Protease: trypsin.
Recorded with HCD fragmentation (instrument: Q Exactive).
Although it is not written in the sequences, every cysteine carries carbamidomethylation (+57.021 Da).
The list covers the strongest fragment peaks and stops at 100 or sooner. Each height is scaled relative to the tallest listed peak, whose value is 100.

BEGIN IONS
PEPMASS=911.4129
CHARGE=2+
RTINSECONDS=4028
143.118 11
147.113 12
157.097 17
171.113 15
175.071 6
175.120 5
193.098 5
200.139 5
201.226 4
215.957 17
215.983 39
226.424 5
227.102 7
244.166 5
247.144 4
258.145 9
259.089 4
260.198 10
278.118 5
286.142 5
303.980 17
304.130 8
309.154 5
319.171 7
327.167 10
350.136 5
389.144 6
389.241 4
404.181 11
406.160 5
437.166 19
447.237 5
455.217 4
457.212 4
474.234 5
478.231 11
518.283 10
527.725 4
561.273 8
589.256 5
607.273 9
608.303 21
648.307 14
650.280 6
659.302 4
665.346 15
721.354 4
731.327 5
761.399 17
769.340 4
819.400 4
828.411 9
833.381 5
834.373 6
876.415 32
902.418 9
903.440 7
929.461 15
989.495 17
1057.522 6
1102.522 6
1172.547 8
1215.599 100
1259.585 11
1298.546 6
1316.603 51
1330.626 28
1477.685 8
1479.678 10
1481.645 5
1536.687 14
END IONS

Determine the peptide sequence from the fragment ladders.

For the precursor at m/z 911.4129 in charge state 2+, the neutral mass is 1820.811 Da.

y series, reading in from the C-terminus, initial value water plus a proton (19.018):
y1 147.113: +128.095 = K
y2 260.198: +113.085 = L/I
y3 389.241: +129.043 = E
y4 518.283: +129.042 = E
y5 665.346: +147.063 = F
y6 828.411: +163.065 = Y
y7 929.461: +101.050 = T
y8 1057.522: +128.061 = Q
y9 1172.547: +115.025 = D
y10 1259.585: +87.038 = S
y11 1316.603: +57.018 = G
y12 1479.678: +163.075 = Y
y13 1536.687: +57.009 = G
Beyond the last y ion, up to the whole peptide (MH+): 285.13 = a gap that fits E + R, or V + W (order open)

b series, N-terminal residue first, counted from a proton (1.007):
b? 157.097: +156.090 = a gap that fits R, or G + V (order open)
b? 286.142: +129.045 = E
b? 650.280: +364.138 = an unassigned stretch

These steps get as far as {156.090}EGYGSDQTYFEELK, leaving the gaps open. L = Leu or Ile.

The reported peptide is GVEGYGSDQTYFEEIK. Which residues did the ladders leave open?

156.090 Da is GV, whose residues add up to 156.090.
The whole peptide comes to 1820.810 Da, against 1820.811 measured.

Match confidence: 99%
Assigned peaks: 147.113 -> y1, 157.097 -> b2, 258.145 -> a3, 260.198 -> y2, 286.142 -> b3, 350.136 -> internal EGY, 389.241 -> y3, 406.160 -> internal FEE, 518.283 -> y4, 650.280 -> b7, 665.346 -> y5, 731.327 -> y12-H2O 2+, 828.411 -> y6, 833.381 -> y14 2+, 902.418 -> precursor-H2O 2+, 929.461 -> y7, 1057.522 -> y8, 1172.547 -> y9, 1259.585 -> y10, 1316.603 -> y11, 1479.678 -> y12, 1536.687 -> y13
Another precursor seems to contribute: AVSSFDPEIDLSNQSGR [z=2] - 171.113 -> b2, 175.120 -> y1, 319.171 -> y3, 561.273 -> y5, 607.273 -> b6, 648.307 -> y6, 876.415 -> y8, 1215.599 -> y11, 1330.626 -> y12, 1477.685 -> y13